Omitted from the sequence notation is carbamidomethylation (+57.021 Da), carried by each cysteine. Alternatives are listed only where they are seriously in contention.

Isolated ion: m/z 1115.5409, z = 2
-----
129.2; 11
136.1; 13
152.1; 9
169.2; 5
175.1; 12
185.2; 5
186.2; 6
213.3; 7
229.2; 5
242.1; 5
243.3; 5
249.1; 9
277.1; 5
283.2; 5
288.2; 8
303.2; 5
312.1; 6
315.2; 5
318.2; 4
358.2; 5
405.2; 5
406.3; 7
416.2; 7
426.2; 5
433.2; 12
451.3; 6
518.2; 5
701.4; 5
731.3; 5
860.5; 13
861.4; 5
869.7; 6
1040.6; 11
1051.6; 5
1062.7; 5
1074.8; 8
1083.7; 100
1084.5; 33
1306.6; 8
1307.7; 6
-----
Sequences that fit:
1. IYRFPVSQSIDELM[+15.9949]EACR (0.90)
Chemical formula: C96H152N26O31S2 | Theoretical neutral mass: 2229.0558 Da | Mass error: +5.1 ppm | Explained intensity: 24% | Protein: Branched-chain-amino-acid aminotransferase (ilvE, P0AB82) | Protein positions: 67-84 | Neutral mass: 2229.067 Da | Order not fixed by the main ion series: I1-Y2, F4-D11, E12-E15, A16-C17
Peak assignments: 136.1 (imm. Y), 175.1 (y1+), 249.1 (a2+), 277.1 (b2+), 318.2 (y2-NH3+), 405.2 (a3+), 406.3 (y3+), 416.2 (b3-NH3+), 433.2 (b3+), 518.2 (y4-NH3+), 1306.6 (b11+), 1307.7 (b11+ iso1)

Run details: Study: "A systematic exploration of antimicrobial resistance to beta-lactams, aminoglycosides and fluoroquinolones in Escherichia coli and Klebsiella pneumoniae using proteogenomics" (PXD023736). The sample was sourced from Escherichia coli. Conditions of this sample: material: cell pellet; medium: Mueller-Hinton II broth; time: overnight culture. Proteins were proteolysed with trypsin. Instrument: Orbitrap Fusion Lumos (fragmentation by HCD). MS2 resolution: low (0.5 m/z tolerance).